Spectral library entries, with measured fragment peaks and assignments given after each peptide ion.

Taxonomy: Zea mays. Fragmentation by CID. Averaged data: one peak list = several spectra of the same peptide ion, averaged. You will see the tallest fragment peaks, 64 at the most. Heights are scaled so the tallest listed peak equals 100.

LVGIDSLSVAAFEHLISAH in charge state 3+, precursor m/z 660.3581
BEGIN PEAKS
- 213.156 22 (b_2+)
- 270.176 36 (b_3+)
- 314.141 14 (y_3+)
- 355.153 15
- 355.263 17 (a_4+)
- 373.166 28 (internal-GIDS)
- 383.256 14 (b_4+)
- 385.164 18
- 403.176 12 (internal-DSLS)
- 427.224 22 (y_4+)
- 440.244 10
- 443.186 7
- 451.211 7
- 458.255 18
- 468.233 10 (y_8-H2O++)
- 469.238 10
- 484.229 18
- 486.249 16
- 498.284 6 (b_5+)
- 522.282 20
- 523.239 9
- 525.255 5
- 537.260 8
- 540.305 20 (y_5+)
- 541.249 12
- 548.274 25 (y_10++)
- 555.270 17
- 565.261 9
- 598.302 18
- 626.315 12
- 636.324 11
- 640.332 9
- 641.323 51 (y_12++)
- 644.351 12
- 654.337 16
- 669.327 12
- 677.362 54 (y_6+)
- 697.863 24 (y_13++)
- 707.360 9
- 712.331 15
- 741.378 42 (y_14++)
- 743.383 11
- 768.388 12
- 782.407 17
- 796.401 16
- 798.891 68 (y_15++)
- 806.404 37 (y_7+)
- 851.419 8
- 855.933 10
- 874.940 12 (y_17-H2O++)
- 875.444 18 (y_17-H2O++ iso1)
- 883.944 100 (y_17++)
- 933.478 20 (y_18++)
- 941.441 11
- 953.470 41 (y_8+)
- 1024.505 58 (y_9+)
- 1095.541 78 (y_10+)
- 1194.609 15 (y_11+)
- 1195.609 17 (y_11+ iso1)
- 1281.644 27 (y_12+)
END PEAKS
Estimated confidence: 99%

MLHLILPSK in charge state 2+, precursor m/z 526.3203
BEGIN PEAKS
- 217.134 12 (a_2+)
- 223.151 25
- 226.108 9
- 234.120 17
- 234.142 9 (y_2+)
- 257.167 9
- 294.174 10
- 295.160 20
- 331.191 65 (y_3+)
- 338.193 11
- 382.185 100 (b_3+)
- 386.233 14
- 393.182 10
- 402.173 13
- 404.251 59 (y_7++)
- 416.213 10
- 428.255 9
- 443.272 11
- 444.267 22 (y_4+)
- 453.236 13
- 466.290 10
- 478.315 18
- 495.266 63 (b_4+)
- 517.306 14 (prec-H2O++)
- 520.257 9
- 557.357 62 (y_5+)
- 569.375 12
- 590.388 12
- 592.375 9
- 593.361 8
- 600.369 10
- 602.349 12
- 608.352 48 (b_5+)
- 608.447 9
- 618.246 24
- 628.229 20
- 646.238 18
- 656.430 13
- 661.391 8
- 664.381 13
- 666.397 10
- 670.438 68 (y_6+)
- 693.440 10 (a_6+)
- 712.326 9
- 721.433 28 (b_6+)
- 722.401 10
- 723.439 9
- 728.386 11
- 731.320 27
- 737.341 10
- 741.312 12
- 759.324 33
- 792.342 26
- 795.436 17
- 804.370 10
- 807.501 70 (y_7+)
- 834.434 18
- 836.451 11
- 837.419 11
- 838.440 9
- 867.539 9
- 920.584 12 (y_8+)
- 939.417 14
- 1028.499 9
END PEAKS
Estimated confidence: 99%

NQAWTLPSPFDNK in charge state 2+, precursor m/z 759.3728
BEGIN PEAKS
- 243.102 14 (b_2+)
- 314.141 23 (b_3+)
- 500.217 13 (b_4+)
- 583.255 11 (b_5-H2O+)
- 584.246 10 (b_5-NH3+)
- 601.267 13 (b_5+)
- 620.295 29 (y_5+)
- 679.317 9
- 696.337 16 (b_6-H2O+)
- 697.329 9 (b_6-NH3+)
- 707.328 12 (y_6+)
- 714.343 11 (b_6+)
- 750.854 9 (prec-NH3++)
- 786.362 6 (y_7-H2O+)
- 804.378 100 (y_7+)
- 917.462 30 (y_8+)
- 1018.506 37 (y_9+)
- 1204.587 18 (y_10+)
- 1275.622 11 (y_11+)
END PEAKS
Estimated confidence: 99%

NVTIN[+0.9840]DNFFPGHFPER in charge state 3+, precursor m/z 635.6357
BEGIN PEAKS
- 315.160 21 (b_3+)
- 401.214 14 (y_3+)
- 472.915 12
- 492.168 13 (internal-N[+0.9840]DNF)
- 542.302 10
- 593.980 16
- 624.295 14 (y_10++)
- 629.624 12 (prec-H2O+++)
- 630.250 15
- 681.815 18 (y_11++)
- 682.308 13 (y_11++ iso1)
- 685.327 8 (y_5+)
- 739.318 81 (y_12++)
- 742.356 11 (y_6+)
- 758.409 18
- 795.860 42 (y_13++)
- 807.941 18
- 822.398 10 (y_7-NH3+)
- 831.397 17
- 837.878 16 (y_14-NH3++)
- 839.404 100 (y_7+)
- 846.383 89 (y_14++)
- 853.365 6
- 900.912 8
- 901.412 19 (b_8-H2O+)
- 986.471 24 (y_8+)
- 989.487 8
- 1034.329 5
- 1035.528 7
- 1133.534 3 (y_9+)
- 1134.552 10
- 1247.587 7 (y_10+)
- 1477.646 8 (y_12+)
END PEAKS
Estimated confidence: 95%